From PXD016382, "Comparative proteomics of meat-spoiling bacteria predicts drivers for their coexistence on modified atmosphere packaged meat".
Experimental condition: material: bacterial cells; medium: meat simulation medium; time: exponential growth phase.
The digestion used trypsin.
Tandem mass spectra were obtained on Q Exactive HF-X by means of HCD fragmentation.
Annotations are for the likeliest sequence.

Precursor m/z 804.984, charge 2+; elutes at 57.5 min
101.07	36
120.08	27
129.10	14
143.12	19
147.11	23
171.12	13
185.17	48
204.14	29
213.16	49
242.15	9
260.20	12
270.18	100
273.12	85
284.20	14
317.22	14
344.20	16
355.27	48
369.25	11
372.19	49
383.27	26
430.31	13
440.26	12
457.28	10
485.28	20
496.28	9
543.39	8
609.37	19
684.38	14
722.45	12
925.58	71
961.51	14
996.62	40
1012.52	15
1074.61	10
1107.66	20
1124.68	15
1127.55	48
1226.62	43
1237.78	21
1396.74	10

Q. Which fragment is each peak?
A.
- 147.11: y1 +K
- 204.14: y2 +G
- 317.22: y3 +I
- 430.31: y4 +L
- 543.39: y5 +L
- 925.58: y9
- 996.62: y10 +A
- 1124.68: y11 +Q
- 1237.78: y12 +L
- 273.12: b3 +SGQ
- 372.19: b4 +V
- 485.28: b5 +L
- 684.38: b7 +QA
- 129.10: y1-H2O
- 1107.66: y11-NH3
- 344.20: a4
- 457.28: a5
- 284.20: LIG internal
- 496.28: PGDIL internal
- 609.37: PGDILL internal
- 101.07: imm Q

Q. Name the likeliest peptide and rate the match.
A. SGQVLQAPGDILLIGK
Certainty: 0.99

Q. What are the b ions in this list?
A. b3, b4, b5 and b7.

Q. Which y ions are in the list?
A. y1, y2, y3, y4, y5, y9, y10, y11 and y12.

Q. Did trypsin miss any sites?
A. No missed sites.

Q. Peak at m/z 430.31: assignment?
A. That peak, m/z 430.31, is y4: the last 4 residues (LIGK), charge 1+.